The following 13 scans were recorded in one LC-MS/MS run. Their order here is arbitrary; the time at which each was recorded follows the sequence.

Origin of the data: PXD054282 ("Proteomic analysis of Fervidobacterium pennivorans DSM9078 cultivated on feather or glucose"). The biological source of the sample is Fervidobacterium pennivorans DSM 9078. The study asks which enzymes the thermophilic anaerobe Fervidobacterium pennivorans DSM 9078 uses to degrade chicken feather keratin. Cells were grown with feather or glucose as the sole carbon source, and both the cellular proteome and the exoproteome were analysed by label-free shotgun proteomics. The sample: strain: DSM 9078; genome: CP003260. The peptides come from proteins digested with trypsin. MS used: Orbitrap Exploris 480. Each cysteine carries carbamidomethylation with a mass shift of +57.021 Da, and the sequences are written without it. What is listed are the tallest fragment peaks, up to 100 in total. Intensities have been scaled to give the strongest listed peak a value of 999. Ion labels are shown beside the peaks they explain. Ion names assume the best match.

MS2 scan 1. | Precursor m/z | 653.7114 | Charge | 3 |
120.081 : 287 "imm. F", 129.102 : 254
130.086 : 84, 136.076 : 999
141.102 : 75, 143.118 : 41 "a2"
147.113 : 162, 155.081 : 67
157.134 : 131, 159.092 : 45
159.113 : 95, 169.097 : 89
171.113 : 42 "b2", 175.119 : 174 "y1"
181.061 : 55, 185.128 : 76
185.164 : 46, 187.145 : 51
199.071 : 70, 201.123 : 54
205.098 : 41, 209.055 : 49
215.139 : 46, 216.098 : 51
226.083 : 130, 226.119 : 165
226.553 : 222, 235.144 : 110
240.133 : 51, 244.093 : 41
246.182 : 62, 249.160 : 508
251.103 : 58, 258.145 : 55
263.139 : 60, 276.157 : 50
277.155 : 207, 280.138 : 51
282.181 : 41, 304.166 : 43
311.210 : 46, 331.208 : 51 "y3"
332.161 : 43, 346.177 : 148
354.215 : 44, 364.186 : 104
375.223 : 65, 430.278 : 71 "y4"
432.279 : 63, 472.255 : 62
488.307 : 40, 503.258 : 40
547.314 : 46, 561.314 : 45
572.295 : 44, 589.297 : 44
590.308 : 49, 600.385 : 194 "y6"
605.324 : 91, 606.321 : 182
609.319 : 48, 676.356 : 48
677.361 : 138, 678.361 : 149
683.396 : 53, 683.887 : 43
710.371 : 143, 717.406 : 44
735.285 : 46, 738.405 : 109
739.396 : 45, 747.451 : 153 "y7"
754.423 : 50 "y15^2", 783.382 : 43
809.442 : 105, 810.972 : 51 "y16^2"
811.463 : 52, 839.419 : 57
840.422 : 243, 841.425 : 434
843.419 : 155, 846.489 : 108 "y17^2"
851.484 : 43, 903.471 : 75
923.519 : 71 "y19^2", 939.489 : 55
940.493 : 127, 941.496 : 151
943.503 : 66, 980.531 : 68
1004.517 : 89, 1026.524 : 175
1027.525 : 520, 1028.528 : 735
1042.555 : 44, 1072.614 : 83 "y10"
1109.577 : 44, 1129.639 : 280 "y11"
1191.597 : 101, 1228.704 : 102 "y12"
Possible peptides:
  IGPAIAAHVGPEVFGLVVGR: almost certain
Eluted at 88.2 min

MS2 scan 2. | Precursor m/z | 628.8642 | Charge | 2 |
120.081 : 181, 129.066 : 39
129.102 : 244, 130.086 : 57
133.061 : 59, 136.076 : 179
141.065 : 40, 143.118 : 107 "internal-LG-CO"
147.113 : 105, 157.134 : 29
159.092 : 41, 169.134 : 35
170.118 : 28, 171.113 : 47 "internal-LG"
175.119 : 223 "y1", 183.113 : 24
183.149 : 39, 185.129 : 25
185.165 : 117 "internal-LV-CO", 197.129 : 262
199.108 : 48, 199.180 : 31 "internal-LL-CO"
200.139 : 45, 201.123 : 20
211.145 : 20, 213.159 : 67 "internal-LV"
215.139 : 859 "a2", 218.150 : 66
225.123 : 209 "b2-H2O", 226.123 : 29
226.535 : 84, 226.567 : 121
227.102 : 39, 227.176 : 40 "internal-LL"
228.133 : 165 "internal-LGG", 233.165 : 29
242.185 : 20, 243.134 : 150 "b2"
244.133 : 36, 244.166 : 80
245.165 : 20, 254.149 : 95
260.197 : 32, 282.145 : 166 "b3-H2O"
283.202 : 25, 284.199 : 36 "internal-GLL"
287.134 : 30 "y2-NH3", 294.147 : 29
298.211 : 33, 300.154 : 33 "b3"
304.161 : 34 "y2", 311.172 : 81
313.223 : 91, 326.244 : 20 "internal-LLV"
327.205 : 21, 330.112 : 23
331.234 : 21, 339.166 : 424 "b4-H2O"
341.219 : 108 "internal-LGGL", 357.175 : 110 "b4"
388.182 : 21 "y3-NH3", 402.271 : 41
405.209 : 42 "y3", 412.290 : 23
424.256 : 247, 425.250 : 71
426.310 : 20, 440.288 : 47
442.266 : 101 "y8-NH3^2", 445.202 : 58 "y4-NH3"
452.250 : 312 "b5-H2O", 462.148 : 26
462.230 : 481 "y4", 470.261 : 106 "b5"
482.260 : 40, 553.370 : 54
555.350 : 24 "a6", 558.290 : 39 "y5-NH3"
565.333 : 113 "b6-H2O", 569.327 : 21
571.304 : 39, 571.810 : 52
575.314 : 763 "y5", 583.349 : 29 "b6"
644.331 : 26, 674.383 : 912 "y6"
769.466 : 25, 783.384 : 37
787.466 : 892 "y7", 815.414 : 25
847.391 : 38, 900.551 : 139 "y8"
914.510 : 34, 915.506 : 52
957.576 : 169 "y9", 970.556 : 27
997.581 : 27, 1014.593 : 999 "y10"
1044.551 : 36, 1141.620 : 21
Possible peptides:
  ELGGLLVIGTER: almost certain
Eluted at 78.4 min

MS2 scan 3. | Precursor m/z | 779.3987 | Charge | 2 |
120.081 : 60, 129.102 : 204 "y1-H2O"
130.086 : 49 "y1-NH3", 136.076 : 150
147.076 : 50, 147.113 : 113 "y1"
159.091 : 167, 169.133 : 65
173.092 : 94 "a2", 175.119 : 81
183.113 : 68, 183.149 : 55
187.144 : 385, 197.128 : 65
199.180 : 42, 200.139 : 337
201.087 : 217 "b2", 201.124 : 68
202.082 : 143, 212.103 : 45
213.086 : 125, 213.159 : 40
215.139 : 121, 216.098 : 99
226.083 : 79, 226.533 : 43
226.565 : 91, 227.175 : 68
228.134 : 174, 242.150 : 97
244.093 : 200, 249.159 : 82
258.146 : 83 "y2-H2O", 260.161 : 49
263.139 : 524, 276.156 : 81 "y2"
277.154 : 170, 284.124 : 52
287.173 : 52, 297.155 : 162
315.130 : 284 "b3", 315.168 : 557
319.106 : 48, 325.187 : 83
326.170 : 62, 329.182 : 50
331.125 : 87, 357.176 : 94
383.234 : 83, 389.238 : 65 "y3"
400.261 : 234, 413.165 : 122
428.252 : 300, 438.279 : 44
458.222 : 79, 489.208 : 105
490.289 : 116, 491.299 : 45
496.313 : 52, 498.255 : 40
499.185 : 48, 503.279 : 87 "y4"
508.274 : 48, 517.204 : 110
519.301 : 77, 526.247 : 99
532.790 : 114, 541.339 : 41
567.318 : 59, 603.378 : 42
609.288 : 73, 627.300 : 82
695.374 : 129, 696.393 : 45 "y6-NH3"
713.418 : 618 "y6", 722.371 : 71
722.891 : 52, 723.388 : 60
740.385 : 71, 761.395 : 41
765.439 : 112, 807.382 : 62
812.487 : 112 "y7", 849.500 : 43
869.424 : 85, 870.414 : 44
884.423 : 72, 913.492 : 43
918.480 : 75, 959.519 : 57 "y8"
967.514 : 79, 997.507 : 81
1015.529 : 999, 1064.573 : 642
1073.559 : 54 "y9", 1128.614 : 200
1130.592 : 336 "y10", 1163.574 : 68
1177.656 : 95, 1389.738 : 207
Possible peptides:
  AENIGNM(ox)VPLNIEK: almost certain
Likely also present: ISNILPGEEITLEK, charge 2, m/z 778.43; its peaks: b2 201.124, b3 315.168, b4 428.252, y4 490.289, y8 918.480, y9 1015.529, y10 1128.614
Eluted at 71.9 min

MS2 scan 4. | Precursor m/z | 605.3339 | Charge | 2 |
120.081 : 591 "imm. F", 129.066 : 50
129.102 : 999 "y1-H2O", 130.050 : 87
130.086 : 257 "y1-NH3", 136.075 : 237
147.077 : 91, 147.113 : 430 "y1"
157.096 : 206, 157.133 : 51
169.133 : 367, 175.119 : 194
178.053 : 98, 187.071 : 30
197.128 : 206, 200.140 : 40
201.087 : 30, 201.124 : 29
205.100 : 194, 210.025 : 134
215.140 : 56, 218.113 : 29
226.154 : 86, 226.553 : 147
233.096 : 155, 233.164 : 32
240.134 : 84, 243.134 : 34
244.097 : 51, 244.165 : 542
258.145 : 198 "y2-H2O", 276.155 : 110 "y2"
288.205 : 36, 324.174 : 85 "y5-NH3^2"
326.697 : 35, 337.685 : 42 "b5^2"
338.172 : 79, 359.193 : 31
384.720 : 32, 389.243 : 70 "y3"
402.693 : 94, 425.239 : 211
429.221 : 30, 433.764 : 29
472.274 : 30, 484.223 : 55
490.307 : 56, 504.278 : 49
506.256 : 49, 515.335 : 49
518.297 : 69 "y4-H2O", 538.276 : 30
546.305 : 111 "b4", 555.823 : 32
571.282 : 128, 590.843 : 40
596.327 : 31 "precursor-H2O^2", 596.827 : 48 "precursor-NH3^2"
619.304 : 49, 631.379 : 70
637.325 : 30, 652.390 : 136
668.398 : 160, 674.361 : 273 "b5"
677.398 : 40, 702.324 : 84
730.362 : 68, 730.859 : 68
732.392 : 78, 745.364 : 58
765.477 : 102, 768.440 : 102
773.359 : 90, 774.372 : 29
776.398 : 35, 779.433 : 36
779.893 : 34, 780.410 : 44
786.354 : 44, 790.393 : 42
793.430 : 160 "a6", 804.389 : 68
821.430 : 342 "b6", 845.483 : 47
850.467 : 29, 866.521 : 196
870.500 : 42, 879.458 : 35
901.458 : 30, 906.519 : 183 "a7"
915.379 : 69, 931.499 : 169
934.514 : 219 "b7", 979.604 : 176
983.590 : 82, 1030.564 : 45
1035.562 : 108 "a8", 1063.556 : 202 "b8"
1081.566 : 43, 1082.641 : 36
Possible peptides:
  RFLEQFLEK: almost certain
Eluted at 60.4 min

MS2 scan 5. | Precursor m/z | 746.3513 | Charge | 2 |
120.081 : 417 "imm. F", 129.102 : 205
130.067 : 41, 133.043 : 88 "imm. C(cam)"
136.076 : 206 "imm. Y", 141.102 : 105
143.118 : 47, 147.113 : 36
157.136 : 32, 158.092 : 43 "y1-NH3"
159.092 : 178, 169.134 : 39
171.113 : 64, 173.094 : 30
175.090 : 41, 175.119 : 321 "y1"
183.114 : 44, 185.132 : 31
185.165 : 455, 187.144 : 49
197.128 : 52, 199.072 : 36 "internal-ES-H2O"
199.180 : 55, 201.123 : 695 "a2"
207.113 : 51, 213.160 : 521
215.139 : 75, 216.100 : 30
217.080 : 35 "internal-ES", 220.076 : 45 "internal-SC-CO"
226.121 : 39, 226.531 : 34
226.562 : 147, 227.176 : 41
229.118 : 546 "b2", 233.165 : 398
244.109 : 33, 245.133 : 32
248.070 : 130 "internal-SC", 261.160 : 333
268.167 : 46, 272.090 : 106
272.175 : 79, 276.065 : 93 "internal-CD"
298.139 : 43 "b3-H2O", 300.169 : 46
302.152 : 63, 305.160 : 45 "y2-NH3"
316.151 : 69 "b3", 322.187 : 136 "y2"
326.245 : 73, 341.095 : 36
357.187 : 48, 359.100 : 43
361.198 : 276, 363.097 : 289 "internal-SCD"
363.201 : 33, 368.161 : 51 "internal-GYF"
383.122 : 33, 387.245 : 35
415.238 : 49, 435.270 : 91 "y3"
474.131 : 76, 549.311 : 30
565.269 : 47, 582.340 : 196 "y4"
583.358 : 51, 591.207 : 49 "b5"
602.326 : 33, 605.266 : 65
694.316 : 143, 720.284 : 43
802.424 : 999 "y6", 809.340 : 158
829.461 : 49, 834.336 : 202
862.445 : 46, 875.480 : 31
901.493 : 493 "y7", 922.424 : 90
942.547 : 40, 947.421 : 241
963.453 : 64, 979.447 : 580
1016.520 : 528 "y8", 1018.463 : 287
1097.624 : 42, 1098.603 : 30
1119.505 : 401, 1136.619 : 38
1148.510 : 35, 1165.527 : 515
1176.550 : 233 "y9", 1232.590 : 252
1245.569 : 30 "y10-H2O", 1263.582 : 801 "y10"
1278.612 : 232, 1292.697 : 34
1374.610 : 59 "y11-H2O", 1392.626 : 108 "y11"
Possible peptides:
  VESCDVGYFLFR: almost certain
Likely also present: FLLTAINDEDWR, charge 2, m/z 746.88; its peaks: b2 261.160, y2 361.198, y4 605.266, y6 834.336, y7 947.421, y8 1018.463, y9 1119.505, y10 1232.590
Eluted at 86.5 min

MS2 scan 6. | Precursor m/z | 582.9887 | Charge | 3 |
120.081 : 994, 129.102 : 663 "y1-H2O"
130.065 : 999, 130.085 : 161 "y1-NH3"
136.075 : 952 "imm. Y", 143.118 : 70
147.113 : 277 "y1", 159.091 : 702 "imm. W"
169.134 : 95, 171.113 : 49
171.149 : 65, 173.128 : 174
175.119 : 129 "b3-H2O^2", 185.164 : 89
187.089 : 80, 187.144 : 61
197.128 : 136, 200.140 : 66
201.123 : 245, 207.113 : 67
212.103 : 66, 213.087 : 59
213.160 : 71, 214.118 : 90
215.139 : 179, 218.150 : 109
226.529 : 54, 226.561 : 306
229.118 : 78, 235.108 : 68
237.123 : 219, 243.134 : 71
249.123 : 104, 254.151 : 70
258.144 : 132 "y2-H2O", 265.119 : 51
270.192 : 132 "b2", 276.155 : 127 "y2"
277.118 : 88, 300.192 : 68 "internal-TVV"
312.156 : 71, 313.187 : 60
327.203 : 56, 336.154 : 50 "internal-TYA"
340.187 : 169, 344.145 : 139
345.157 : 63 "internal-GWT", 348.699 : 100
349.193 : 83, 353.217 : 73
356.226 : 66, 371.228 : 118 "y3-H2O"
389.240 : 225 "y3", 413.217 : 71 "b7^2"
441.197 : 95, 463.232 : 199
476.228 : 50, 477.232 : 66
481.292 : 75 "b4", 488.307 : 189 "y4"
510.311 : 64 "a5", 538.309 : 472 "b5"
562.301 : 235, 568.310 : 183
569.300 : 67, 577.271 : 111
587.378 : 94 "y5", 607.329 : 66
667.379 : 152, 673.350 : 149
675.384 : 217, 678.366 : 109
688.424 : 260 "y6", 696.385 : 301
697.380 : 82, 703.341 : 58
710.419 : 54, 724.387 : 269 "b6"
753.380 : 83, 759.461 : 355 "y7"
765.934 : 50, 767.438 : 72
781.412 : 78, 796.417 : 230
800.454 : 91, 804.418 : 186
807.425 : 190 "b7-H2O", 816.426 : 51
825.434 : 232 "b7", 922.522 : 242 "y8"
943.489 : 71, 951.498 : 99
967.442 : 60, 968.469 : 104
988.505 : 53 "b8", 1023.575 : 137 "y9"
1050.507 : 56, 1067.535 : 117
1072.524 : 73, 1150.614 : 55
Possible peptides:
  RLPNGWTYATVVLEK: almost certain
Likely also present: KINPDVEFEIVNMAK, charge 3, m/z 582.97; its peaks: y2 218.150, y3 349.193, y4 463.232, y5 562.301, b5 568.310, b6 667.379, y6 675.384, b7 796.417, b8 943.489, y8 951.498, b9 1072.524
Eluted at 71.7 min

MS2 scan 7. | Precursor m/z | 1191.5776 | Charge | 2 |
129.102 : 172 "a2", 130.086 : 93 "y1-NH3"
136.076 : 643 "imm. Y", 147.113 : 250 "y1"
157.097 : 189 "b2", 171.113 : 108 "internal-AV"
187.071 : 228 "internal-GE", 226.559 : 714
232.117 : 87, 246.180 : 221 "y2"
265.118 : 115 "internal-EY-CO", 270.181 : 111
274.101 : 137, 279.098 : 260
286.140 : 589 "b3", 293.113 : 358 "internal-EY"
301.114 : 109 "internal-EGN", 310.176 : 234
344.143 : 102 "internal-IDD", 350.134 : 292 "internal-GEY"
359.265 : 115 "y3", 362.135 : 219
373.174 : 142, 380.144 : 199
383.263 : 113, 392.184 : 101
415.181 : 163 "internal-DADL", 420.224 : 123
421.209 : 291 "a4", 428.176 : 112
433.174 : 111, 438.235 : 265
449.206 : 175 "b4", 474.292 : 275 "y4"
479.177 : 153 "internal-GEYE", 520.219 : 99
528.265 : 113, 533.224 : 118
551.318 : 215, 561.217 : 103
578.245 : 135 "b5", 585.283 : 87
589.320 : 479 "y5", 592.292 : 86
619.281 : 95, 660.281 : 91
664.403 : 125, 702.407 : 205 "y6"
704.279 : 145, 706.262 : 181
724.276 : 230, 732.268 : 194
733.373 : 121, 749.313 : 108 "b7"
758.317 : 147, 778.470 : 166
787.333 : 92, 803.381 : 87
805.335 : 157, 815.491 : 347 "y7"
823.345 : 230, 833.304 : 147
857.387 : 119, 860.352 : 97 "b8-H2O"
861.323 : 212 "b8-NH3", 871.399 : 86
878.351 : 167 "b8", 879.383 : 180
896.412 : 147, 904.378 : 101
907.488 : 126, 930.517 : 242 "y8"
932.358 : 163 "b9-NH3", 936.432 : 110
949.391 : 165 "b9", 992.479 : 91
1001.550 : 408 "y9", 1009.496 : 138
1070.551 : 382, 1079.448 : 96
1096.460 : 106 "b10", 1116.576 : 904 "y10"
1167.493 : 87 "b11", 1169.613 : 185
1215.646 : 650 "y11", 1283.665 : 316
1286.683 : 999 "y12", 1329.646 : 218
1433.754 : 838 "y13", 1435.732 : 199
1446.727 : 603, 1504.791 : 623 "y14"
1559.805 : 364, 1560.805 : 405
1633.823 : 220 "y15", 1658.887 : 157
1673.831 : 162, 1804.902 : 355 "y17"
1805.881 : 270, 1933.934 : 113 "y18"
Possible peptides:
  VGEYEGNEAFAVDADLIDDIVK: highly likely
Eluted at 99.0 min

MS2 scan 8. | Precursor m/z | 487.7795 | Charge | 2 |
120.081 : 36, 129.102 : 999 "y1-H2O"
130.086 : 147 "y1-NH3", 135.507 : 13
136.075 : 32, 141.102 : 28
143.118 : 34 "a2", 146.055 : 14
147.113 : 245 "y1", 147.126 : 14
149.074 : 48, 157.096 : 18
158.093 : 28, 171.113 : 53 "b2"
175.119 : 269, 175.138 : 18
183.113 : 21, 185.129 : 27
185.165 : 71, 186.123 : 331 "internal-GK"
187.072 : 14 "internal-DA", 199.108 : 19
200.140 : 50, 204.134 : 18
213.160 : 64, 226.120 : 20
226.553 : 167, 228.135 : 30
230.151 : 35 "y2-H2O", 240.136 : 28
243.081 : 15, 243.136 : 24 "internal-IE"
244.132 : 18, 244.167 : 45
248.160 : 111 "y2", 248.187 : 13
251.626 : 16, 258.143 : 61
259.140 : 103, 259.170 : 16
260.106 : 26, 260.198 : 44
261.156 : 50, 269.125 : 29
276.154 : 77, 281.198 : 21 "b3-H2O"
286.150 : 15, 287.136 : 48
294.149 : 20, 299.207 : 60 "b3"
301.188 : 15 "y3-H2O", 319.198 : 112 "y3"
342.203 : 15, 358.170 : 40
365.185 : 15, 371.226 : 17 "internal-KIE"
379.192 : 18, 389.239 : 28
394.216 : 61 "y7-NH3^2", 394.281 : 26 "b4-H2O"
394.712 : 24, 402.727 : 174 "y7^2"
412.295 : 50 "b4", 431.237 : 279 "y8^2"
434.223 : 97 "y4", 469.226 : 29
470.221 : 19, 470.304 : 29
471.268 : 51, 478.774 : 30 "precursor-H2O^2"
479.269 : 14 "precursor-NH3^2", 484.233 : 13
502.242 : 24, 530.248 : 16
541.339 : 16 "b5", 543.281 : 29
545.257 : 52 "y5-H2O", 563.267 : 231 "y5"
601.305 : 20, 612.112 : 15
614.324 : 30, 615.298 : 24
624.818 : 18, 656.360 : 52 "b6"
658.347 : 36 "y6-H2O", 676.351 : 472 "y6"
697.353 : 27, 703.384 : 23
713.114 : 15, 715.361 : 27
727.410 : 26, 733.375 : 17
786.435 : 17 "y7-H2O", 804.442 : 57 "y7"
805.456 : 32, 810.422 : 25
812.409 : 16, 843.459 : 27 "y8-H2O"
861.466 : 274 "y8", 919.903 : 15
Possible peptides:
  LGKIEDATK: almost certain
Eluted at 17.6 min

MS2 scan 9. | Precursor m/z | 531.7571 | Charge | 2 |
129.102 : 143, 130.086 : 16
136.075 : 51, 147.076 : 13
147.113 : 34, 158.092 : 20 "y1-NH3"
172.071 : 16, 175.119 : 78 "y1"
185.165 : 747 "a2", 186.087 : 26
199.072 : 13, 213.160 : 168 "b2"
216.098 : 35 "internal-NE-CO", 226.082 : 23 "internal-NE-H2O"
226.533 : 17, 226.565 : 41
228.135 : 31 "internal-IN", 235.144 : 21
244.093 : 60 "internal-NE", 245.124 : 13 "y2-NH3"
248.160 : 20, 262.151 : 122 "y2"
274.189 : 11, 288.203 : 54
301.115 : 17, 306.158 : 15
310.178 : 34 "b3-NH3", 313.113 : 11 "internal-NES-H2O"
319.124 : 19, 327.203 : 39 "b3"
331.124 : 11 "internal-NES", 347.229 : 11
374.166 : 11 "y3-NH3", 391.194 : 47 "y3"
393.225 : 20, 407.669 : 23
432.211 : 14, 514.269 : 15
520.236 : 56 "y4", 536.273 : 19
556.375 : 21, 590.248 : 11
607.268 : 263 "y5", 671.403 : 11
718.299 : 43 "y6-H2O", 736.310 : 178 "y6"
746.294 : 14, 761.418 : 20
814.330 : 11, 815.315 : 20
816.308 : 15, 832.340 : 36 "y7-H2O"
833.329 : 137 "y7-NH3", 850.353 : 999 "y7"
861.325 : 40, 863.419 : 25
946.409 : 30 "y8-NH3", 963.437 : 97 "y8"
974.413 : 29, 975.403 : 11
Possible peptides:
  VINESEESR: almost certain
Eluted at 15.0 min

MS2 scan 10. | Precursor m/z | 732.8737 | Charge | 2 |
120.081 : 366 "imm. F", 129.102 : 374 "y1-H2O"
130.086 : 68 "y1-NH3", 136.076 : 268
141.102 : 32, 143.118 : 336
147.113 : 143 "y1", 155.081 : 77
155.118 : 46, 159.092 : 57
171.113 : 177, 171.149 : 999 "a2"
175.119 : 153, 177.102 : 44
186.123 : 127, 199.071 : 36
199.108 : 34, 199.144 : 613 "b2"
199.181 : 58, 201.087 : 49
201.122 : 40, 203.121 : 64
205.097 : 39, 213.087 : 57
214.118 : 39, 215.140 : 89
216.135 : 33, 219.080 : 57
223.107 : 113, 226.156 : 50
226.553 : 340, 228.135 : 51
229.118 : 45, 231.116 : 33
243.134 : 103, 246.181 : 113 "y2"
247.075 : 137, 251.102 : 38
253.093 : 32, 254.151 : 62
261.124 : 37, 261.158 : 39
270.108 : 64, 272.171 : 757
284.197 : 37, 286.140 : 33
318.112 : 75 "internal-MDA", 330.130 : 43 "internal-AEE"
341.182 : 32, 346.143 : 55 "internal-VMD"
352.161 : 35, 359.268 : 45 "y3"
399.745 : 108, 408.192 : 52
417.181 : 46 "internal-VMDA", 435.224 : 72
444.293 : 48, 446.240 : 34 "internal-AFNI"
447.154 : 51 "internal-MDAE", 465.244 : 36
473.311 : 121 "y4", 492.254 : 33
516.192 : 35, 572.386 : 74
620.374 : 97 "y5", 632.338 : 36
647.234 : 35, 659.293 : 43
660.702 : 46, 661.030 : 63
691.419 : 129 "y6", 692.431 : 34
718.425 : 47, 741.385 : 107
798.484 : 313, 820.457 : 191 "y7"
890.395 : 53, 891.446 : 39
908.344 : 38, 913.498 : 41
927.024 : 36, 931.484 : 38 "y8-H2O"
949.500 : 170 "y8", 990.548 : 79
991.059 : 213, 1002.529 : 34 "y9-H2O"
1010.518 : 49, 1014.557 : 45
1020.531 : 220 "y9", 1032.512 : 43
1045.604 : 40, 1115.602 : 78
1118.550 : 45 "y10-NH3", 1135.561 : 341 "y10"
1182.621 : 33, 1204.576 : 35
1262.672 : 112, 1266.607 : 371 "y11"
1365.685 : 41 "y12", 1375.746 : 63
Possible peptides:
  VVMDAEEAFNIVK: almost certain
Eluted at 79.9 min

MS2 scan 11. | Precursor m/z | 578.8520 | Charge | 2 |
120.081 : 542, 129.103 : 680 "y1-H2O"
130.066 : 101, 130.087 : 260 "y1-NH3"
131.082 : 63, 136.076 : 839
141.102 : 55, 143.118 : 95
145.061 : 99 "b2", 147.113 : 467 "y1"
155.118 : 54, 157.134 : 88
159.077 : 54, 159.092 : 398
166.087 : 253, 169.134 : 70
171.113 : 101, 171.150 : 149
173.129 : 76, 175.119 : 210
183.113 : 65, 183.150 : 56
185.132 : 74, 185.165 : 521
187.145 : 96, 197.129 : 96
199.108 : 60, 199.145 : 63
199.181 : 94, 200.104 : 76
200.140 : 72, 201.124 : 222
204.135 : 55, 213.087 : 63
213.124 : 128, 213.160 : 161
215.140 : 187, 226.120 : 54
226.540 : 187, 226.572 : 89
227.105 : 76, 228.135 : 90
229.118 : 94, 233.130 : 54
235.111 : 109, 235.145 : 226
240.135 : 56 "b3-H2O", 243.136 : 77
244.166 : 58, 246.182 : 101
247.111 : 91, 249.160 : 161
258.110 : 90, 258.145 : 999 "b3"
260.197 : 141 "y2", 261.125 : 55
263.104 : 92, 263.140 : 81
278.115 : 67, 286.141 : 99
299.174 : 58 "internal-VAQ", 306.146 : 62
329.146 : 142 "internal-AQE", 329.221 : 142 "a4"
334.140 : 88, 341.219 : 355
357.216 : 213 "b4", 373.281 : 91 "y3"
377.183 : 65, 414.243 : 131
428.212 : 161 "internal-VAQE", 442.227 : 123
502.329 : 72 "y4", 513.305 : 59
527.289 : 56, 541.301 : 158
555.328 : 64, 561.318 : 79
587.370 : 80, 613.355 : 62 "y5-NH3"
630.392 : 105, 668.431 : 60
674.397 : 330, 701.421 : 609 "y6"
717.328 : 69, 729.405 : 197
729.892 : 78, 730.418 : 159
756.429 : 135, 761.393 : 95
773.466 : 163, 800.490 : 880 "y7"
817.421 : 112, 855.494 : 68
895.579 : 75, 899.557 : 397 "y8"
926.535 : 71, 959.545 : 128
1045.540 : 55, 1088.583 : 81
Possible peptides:
  SGLVVAQEILK: almost certain
Likely also present: VM(ox)LGDIEWVSGQVKR, charge 3, m/z 578.31; its peaks: y1 175.119, b2 247.111, y6 674.397, y7 773.466, y8 959.545, y9 1088.583
Eluted at 68.6 min

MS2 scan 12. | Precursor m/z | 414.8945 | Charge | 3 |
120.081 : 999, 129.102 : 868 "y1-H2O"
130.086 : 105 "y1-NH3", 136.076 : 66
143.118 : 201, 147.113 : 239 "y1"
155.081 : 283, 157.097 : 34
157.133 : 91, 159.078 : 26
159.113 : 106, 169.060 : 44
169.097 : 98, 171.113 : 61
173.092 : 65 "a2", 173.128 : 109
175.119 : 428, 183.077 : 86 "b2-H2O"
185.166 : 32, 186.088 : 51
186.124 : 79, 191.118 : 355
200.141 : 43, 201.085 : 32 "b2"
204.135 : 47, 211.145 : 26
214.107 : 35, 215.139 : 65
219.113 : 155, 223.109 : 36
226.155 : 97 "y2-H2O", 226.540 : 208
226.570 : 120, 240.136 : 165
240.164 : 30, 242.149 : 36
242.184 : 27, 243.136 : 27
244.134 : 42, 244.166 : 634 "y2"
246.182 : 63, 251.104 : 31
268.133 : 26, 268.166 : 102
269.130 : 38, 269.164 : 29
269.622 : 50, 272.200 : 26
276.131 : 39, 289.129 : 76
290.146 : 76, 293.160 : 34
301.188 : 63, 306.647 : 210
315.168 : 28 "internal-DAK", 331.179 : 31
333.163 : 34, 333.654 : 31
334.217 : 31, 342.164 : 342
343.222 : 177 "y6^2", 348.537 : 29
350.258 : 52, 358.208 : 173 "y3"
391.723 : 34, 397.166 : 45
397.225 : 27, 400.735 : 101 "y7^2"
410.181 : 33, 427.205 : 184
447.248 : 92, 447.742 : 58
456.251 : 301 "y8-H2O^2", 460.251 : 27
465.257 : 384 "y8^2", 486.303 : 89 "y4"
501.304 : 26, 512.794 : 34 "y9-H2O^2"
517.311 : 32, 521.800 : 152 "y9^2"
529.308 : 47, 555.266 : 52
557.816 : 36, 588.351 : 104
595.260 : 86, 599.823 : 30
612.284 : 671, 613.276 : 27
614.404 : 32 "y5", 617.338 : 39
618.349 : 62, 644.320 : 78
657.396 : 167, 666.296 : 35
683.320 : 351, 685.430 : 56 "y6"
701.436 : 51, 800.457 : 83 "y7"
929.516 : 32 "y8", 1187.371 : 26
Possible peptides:
  EAIEDAKKNPK: almost certain
Likely also present: FAGQHDR, charge 2, m/z 415.70; its peaks: y1 175.119, b2 219.113, y2 290.146, y3 427.205, y4 555.266, y5 612.284, y6 683.320
Eluted at 12.9 min

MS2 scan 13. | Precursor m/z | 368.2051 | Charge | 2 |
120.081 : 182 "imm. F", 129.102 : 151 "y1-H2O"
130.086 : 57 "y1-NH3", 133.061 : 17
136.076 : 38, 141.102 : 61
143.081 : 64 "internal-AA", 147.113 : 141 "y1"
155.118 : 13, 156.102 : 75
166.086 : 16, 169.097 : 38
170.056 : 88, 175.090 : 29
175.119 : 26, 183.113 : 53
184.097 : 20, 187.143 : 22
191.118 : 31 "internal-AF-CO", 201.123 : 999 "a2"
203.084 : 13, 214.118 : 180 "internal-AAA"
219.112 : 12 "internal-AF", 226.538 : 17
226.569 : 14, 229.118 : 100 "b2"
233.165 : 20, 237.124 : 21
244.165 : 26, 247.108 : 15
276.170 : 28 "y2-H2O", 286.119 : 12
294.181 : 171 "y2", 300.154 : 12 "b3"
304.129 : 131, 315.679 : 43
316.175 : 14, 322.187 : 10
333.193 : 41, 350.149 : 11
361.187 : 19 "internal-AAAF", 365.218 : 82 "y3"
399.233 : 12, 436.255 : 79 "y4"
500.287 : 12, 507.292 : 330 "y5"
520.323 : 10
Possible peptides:
  DIAAAFK: almost certain
Eluted at 46.0 min